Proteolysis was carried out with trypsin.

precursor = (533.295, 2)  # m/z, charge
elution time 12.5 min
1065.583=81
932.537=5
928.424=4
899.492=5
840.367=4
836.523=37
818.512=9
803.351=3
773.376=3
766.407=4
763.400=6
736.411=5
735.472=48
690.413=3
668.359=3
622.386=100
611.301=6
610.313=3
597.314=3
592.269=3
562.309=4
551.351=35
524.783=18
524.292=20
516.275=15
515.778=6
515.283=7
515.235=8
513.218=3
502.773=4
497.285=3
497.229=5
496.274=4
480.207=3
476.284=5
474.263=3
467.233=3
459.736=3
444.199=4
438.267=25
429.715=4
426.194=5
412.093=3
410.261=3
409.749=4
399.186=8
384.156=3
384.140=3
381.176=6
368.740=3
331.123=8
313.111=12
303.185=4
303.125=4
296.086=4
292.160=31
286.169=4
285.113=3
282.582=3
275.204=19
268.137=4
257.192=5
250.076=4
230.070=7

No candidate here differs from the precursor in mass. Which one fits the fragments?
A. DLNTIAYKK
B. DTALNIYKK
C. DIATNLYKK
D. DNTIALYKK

(D)
Count the b and y ions that match: 3 for A, 3 for B, 3 for C and 7 for D.

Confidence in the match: confident
Fragment annotation:
ion	m/z
y2	275.204
a3	303.125
y5-NH3²⁺	303.185
b3-H2O	313.111
b3	331.123
b4-H2O	426.194
y3	438.267
b4	444.199
ALYK internal	476.284
b5-H2O	497.229
b5	515.235
prec-H2O²⁺	524.292
prec-NH3²⁺	524.783
y4	551.351
b6-H2O	610.313
b6-NH3	611.301
y5	622.386
y6	735.472
b7-H2O	773.376
y7-H2O	818.512
y7	836.523
y8-H2O	932.537
prec	1065.583